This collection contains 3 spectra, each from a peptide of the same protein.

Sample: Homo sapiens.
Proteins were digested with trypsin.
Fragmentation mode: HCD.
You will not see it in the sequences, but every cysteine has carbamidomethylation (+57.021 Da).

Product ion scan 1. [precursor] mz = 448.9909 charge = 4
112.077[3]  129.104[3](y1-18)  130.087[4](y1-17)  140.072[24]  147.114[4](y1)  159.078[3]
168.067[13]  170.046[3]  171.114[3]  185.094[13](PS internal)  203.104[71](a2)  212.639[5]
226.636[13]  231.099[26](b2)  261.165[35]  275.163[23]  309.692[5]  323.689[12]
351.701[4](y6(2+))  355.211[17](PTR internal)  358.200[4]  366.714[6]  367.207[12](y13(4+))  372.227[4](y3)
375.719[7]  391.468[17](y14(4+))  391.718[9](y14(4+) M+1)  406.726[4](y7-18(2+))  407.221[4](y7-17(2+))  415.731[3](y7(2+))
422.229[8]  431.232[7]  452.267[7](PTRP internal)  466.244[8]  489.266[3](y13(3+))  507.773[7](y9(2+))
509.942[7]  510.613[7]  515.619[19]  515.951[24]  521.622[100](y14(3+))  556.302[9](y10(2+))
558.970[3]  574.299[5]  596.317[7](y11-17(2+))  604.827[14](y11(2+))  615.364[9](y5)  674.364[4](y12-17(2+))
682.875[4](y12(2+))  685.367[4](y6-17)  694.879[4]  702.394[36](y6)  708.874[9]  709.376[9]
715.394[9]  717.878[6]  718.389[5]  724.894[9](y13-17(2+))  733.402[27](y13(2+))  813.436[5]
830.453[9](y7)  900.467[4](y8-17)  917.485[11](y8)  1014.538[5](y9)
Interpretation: TEPTRPPPSQSSRPQK
Probability: 99%
Lower-ranked matches: -

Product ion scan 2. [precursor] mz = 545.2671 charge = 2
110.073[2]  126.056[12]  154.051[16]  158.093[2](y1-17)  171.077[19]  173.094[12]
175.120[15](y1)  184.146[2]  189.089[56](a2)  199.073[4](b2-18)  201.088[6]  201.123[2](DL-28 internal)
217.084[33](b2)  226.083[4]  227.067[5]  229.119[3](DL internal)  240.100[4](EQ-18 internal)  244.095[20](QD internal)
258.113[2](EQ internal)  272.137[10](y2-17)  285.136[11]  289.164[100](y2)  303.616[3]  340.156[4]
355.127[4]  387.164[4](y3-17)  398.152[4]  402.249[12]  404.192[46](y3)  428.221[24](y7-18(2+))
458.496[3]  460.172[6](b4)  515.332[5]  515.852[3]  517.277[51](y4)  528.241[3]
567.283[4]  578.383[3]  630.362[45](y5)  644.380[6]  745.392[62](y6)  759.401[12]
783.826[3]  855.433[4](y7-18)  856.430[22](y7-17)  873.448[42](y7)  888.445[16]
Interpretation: SEQDLLN(+0.98)NR
Probability: 99%
Lower-ranked matches: -

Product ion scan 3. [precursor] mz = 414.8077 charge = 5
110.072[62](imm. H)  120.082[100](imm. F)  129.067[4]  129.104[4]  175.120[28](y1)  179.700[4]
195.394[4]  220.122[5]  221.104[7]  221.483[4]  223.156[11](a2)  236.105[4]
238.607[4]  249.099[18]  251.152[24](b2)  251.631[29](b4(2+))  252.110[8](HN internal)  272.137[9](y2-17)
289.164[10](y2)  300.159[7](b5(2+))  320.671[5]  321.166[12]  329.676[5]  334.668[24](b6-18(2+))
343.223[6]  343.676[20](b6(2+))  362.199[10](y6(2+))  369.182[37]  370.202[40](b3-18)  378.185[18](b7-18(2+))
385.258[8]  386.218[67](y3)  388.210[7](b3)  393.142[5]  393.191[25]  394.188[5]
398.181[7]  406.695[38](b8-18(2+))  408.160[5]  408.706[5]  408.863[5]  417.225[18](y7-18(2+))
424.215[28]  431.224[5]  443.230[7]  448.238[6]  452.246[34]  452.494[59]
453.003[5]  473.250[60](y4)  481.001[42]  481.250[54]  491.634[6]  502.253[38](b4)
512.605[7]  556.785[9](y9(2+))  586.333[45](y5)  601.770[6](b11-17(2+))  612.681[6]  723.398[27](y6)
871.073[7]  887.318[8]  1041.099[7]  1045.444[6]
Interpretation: HLHNPSSGQNFQHLSPNR
Probability: 99%
Lower-ranked matches: -

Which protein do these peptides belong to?
Ankyrin repeat domain-containing protein 55 (ANKRD55, Q3KP44).

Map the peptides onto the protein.
TEPTRPPPSQSSRPQK (323-338), SEQDLLNNR (475-483), HLHNPSSGQNFQHLSPNR (537-554).

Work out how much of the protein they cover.
A total of 43 of 614 residues (7%).